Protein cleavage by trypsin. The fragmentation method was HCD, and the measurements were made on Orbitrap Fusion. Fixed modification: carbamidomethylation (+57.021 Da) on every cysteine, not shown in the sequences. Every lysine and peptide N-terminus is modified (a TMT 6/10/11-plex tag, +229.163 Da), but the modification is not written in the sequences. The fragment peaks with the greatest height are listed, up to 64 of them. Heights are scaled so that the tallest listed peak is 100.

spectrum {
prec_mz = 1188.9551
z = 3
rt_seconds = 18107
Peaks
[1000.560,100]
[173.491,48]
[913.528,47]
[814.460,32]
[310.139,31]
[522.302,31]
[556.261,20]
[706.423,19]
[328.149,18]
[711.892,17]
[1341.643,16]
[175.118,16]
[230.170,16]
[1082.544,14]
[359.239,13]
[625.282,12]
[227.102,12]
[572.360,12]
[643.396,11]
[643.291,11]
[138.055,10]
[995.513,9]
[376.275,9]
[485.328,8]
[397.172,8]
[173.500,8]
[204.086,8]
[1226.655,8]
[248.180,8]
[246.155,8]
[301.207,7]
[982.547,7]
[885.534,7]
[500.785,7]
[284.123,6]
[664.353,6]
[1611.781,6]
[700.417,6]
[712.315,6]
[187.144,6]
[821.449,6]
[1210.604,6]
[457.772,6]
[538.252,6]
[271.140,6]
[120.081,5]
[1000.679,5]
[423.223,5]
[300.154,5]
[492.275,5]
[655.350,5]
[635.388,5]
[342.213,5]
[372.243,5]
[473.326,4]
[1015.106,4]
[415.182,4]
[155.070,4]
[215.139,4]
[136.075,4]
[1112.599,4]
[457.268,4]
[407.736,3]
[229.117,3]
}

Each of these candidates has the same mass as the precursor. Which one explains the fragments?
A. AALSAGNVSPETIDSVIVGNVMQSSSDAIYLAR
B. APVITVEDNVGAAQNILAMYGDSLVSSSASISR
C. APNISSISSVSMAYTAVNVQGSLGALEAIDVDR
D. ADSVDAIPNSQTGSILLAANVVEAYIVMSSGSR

It is A, AALSAGNVSPETIDSVIVGNVMQSSSDAIYLAR. Matching the b and y ions to the spectrum gives 22 for A, 2 for B, 2 for C and 3 for D.

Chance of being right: 0.99
Ion assignments:
- y1, 175.12
- y2, 246.16
- y3, 359.24
- y4, 522.30
- y5, 635.39
- y6, 706.42
- y7, 821.45
- y9, 995.51
- y10, 1082.54
- y11, 1210.60
- y12, 1341.64
- y15, 1611.78
- b1, 301.21
- b2, 372.24
- b3, 485.33
- b4, 572.36
- b5, 643.40
- b6, 700.42
- b7, 814.46
- b8, 913.53
- b9, 1000.56
- b11, 1226.66
- y3-NH3, 342.21
- b9-H2O, 982.55
- a8, 885.53
- TI-CO internal, 187.14
- TI internal, 215.14
- PE internal, 227.10
- ID internal, 229.12
- GNV internal, 271.14
- DAI internal, 300.15
- PET-H2O internal, 310.14
- PET internal, 328.15
- SPET internal, 415.18
- PETID internal, 556.26
- PETIDS internal, 643.29
- imm Y, 136.08
- intact tag, 230.17